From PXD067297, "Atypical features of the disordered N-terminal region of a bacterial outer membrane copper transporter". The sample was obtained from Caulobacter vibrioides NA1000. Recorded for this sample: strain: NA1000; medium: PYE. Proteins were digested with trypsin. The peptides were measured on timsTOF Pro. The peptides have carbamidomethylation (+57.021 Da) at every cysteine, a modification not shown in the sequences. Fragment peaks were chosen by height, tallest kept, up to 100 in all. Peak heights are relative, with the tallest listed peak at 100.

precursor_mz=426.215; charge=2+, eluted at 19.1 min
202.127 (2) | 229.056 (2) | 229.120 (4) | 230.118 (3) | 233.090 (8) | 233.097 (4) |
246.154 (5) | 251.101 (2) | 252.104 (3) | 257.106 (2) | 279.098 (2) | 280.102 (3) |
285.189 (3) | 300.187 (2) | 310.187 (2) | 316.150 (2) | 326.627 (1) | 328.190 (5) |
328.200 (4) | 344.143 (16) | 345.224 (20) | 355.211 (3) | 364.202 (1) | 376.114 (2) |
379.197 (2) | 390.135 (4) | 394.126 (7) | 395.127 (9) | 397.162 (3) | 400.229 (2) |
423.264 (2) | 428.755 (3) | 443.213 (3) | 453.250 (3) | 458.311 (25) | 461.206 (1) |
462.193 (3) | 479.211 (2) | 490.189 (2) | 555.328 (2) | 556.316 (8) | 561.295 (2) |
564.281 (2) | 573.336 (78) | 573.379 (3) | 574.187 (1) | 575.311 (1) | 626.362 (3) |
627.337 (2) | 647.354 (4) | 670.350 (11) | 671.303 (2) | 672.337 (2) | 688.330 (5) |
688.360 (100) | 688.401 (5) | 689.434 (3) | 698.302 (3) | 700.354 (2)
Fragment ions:
688.360 y6
573.336 y5
458.311 y4
345.224 y3
344.143 DDL internal
670.350 y6-18
556.316 y5-17
394.126 b3
246.154 y2
328.200 y3-17
229.120 DL internal
443.213 DDLV internal
251.101 a2
279.098 b2
376.114 b3-18
555.328 y5-18
Proposed sequence: YDDLVAR (0.99)
PTMs: none
Monoisotopic mass: 850.4185 Da
Explained intensity: 70%
Cleavages seen: 5 of 6
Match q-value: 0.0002
Source protein: Histidine--tRNA ligase (hisS, Q9A2P3)
Location: 342-348
Observed mass: 850.415 Da
Order not shown by the fragments: A6-R7